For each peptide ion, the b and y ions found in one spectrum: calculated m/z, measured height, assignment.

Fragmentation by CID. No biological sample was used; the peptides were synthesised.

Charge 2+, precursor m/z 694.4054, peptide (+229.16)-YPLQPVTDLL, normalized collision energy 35
245.19	5	y2
360.21	3	y3
393.23	65	b1
461.26	10	y4
560.33	5	y5
603.37	15	b3
657.38	63	y6
731.43	100	b4
785.44	10	y7
927.55	25	b6
995.58	63	y9
1028.60	10	b7
1143.62	25	b8

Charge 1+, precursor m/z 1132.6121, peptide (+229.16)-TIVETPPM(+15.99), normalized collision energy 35
360.16	3	y3
444.30	5	b2
543.37	9	b3
672.41	33	b4
773.46	100	b5
870.51	2	b6

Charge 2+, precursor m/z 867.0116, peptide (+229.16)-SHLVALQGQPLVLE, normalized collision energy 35
454.26	2	b2
489.80	7	b7++
518.31	3	b8++
567.35	4	b3
570.35	23	y5
582.34	38	b9++
630.87	8	b10++
666.41	11	b4
687.41	63	b11++
708.91	1	y13++
737.45	100	b5
755.43	2	y7
793.48	42	b13++
850.53	14	b6
883.49	1	y8
978.59	15	b7
996.57	2	y9
1035.61	4	b8
1067.61	2	y10
1163.67	63	b9
1166.68	1	y11
1373.81	1	b11

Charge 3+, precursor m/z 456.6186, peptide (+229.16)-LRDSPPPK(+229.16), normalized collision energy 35
188.64	1	y1++
237.17	5	y2++
250.18	11	b2++
285.69	16	y3++
307.69	100	b3++
334.22	13	y4++
343.25	16	b1
351.21	61	b4++
376.28	33	y1
377.74	16	y5++
399.74	14	b5++
435.25	50	y6++
448.26	79	b6++
473.33	69	y2
496.79	9	b7++
499.36	4	b2
513.30	5	y7++
570.38	47	y3
614.38	8	b3
667.43	42	y4
701.41	6	b4
754.47	21	y5
869.49	1	y6